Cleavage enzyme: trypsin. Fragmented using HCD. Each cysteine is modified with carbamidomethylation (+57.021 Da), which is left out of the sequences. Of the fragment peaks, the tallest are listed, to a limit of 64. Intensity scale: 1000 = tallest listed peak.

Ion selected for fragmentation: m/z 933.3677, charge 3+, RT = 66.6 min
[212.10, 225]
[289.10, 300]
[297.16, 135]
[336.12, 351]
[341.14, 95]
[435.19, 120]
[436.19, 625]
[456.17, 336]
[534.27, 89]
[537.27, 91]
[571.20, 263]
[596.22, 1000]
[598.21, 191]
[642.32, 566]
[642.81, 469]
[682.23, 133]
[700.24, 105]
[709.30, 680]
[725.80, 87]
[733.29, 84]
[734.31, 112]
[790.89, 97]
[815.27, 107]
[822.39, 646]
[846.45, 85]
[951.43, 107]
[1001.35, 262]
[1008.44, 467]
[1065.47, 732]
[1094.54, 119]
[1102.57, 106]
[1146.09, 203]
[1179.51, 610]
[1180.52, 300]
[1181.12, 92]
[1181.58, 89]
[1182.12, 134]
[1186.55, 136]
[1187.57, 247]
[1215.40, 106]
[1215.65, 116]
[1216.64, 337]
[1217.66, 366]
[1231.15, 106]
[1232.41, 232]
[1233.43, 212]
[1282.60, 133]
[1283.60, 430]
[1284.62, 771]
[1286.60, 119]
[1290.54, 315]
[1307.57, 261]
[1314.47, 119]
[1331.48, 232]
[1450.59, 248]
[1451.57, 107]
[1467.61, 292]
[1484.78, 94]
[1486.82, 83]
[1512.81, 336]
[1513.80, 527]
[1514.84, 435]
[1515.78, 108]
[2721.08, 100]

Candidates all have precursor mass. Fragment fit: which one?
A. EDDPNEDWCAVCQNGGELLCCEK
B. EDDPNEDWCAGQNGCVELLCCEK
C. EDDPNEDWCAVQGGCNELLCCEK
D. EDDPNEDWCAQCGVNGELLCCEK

(A)
Looking at matched b and y ions, we get 17 for A, 10 for B, 14 for C and 11 for D.

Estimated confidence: near certain, 99%
Peak labels:
y3	436.19
y4	596.22
y5	709.30
y6	822.39
y7	951.43
y8	1008.44
y9	1065.47
y10	1179.51
y11	1307.57
y12	1467.61
y12^2	734.31
b5	571.20
b6	700.24
b7	815.27
b8	1001.35
b10	1232.41
b11	1331.48
y11-17	1290.54
y12-17	1450.59
y12-17^2	725.80
b6-18	682.23
b10-17	1215.40
b11-17	1314.47
int. PN	212.10
int. CQ	289.10
int. PNE	341.14
int. DPNE	456.17